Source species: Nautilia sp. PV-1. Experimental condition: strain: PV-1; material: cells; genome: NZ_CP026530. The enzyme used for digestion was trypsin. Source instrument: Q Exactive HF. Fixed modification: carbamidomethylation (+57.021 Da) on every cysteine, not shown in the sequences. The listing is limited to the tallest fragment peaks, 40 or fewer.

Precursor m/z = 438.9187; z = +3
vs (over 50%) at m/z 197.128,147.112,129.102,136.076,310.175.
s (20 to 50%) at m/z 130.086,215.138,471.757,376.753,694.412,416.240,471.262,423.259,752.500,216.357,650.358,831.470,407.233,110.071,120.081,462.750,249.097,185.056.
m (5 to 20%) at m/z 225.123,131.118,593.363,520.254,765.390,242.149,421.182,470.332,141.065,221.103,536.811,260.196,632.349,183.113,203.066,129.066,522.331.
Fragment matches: 110.07 [imm. H], 129.10 [y1-H2O], 130.09 [y1-NH3], 136.08 [imm. Y], 147.11 [y1], 215.14 [a2], 225.12 [b2-H2O], 242.15 [int LQ], 310.18 [y2], 407.23 [y7-H2O(2+)], 416.24 [y7(2+)], 423.26 [y3], 471.26 [y8-H2O(2+)], 471.76 [y8-NH3(2+)], 522.33 [y4], 536.81 [y9(2+)], 593.36 [y5], 694.41 [y6], 831.47 [y7]
Possible identities: {"ELLQHTAVLYK": 0.99}
PTMs: none | Formula: C61H99N15O17 | Monoisotopic mass: 1313.7343 Da | Precursor error: -0.1 ppm | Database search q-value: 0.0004 | From protein: Diguanylate cyclase (NAMH_1730, B9L6X2)